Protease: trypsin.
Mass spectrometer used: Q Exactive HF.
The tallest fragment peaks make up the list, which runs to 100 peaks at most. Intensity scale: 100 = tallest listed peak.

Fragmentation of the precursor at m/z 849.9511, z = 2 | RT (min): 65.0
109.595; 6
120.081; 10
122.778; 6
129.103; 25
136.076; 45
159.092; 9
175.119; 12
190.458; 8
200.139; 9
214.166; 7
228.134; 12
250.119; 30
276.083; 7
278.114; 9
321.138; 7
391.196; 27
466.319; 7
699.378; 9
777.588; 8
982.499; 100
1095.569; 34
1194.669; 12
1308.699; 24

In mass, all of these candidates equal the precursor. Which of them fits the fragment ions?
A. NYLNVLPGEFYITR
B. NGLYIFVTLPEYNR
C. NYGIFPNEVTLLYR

Choice A, NYLNVLPGEFYITR.

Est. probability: 90%
Peak labels:
ion	m/z
y1	175.119
y5	699.378
y8	982.499
y9	1095.569
y10	1194.669
y11	1308.699
b2	278.114
b3	391.196
a2	250.119
int. LN-CO	200.139
int. LN	228.134
Imm-F	120.081
Imm-Y	136.076